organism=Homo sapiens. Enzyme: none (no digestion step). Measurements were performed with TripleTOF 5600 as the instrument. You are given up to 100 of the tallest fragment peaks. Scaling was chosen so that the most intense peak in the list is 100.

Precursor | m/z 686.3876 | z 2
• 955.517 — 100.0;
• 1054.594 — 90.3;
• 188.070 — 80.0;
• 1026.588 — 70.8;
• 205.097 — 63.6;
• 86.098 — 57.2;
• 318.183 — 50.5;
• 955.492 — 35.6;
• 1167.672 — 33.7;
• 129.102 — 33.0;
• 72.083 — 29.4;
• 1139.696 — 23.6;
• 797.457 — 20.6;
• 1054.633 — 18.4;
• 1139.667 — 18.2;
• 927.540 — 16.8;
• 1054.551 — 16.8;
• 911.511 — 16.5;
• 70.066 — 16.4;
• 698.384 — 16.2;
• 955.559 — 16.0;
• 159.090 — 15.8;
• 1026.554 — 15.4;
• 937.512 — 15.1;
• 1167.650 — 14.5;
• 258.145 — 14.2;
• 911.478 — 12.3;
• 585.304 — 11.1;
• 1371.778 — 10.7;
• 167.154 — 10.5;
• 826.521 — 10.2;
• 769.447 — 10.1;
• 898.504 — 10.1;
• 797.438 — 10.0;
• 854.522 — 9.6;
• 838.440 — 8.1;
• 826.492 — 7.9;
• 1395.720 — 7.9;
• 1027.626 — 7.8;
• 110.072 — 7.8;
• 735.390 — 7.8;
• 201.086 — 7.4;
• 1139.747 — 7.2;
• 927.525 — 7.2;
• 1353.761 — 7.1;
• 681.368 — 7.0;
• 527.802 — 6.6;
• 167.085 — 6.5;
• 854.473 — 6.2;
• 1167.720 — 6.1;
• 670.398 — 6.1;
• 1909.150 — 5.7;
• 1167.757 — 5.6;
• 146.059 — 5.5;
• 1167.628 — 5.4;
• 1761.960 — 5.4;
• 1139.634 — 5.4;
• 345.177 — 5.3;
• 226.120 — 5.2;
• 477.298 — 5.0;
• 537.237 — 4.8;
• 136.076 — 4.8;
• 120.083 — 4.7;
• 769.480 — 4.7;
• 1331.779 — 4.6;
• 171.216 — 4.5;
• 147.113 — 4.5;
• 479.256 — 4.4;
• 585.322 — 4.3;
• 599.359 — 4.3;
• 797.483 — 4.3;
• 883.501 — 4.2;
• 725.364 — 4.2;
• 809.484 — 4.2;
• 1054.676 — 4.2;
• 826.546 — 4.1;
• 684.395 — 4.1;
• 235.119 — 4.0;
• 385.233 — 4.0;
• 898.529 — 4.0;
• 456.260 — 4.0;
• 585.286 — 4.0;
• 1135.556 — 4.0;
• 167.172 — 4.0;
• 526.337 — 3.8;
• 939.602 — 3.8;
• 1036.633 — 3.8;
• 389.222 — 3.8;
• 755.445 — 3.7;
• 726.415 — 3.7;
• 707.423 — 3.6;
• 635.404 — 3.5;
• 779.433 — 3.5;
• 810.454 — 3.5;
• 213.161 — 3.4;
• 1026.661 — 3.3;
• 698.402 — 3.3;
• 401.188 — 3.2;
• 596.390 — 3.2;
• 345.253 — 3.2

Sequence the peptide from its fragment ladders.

The precursor is at m/z 686.3876, its charge is 2+, and its neutral mass is 1370.761 Da.

b ions, from the N-terminus, starting at a proton (1.007):
b2 201.086: +200.079 = perhaps A + E, or C + P (order unknown)
b4 456.260: +255.174 = perhaps R + V (order unknown)
b5 585.304: +129.044 = E
b6 698.384: +113.080 = L/I
b7 797.457: +99.073 = V
b8 898.504: +101.047 = T
b9 955.517: +57.013 = G
b10 1054.594: +99.077 = V
b11 1167.672: +113.078 = L/I
From the final b ion to the full peptide (MH+, water subtracted): 186.09 = W

Partial sequence: {200.079}{255.174}ELVTGVLW. Read L as L or I.

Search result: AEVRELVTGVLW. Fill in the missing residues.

200.079 = AE (calculated 200.080)
255.174 = VR (calculated 255.170)
The whole peptide comes to 1370.756 Da, against 1370.761 measured.

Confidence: firm
Annotated peaks: 955.517 b9; 1054.594 b10; 205.097 y1; 86.098 imm(L/I); 318.183 y2; 1167.672 b11; 72.083 imm(V); 797.457 b7; 698.384 b6; 159.090 imm(W); 937.512 b9-H2O; 258.145 int. VTG; 585.304 b5; 1371.778 precursor; 898.504 b8; 201.086 b2; 927.525 a9; 681.368 b6-NH3; 527.802 b10++; 456.260 b4; 779.433 b7-H2O; 213.161 int. LV